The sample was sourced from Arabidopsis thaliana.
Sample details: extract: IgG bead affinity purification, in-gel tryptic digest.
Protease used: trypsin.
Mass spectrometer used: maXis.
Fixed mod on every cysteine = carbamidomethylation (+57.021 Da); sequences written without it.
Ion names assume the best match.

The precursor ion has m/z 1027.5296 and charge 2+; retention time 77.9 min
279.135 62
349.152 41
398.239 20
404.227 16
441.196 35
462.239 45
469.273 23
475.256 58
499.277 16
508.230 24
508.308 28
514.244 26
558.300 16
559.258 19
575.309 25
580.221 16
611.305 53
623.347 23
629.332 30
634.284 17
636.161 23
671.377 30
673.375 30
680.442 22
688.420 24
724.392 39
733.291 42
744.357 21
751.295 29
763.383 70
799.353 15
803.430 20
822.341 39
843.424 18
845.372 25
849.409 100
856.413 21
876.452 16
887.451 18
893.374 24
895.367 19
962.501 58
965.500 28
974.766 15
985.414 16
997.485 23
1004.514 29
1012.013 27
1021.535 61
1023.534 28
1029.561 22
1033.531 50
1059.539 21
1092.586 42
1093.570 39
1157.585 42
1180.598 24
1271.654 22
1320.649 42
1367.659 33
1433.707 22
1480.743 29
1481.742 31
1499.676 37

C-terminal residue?
The residue is lysine (K).

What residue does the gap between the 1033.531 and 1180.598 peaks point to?
The match is phenylalanine (F): gap 147.067, residue mass 147.068.

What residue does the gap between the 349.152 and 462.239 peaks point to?
Gap of 113.087 observed, consistent with residue mass 113.084 for leucine or isoleucine (L/I).

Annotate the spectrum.
y8 at 849.409 | b9 at 1021.535 | y9 at 962.501 | y4 at 475.256 | y10 at 1033.531 | b4 at 462.239 | b10 at 1092.586 | b3 at 349.152 | b14 iso1 at 1481.742 | b6-NH3 at 671.377 | b14 at 1480.743 | b9-NH3 at 1004.514 | b5 at 575.309 | y11 at 1180.598 | y7-H2O at 744.357 | b7 at 803.430 | b5-NH3 at 558.300

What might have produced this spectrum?
* AYNILLDAFAISGMVEQAK 90%